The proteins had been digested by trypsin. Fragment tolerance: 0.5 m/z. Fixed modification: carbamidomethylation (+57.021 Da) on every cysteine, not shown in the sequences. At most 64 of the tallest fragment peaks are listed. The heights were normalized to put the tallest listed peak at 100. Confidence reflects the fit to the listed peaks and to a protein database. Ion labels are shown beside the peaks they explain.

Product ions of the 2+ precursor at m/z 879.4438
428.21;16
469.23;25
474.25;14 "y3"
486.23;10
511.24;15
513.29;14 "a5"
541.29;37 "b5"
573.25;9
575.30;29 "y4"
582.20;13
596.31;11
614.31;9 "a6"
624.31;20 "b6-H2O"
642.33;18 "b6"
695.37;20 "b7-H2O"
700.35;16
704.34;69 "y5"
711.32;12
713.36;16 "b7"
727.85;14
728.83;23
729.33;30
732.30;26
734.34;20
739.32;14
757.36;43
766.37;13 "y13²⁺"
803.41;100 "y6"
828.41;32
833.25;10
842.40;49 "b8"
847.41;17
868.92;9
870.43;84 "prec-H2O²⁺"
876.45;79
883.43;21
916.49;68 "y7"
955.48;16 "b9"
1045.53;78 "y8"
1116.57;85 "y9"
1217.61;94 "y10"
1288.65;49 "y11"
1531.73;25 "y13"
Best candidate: LIDQATAEIVETAK[Succinyl]R
How sure: 90%
Modifications: succinylation on K14; Calculated mass: 1756.9207 Da; Bond coverage: 10 of 14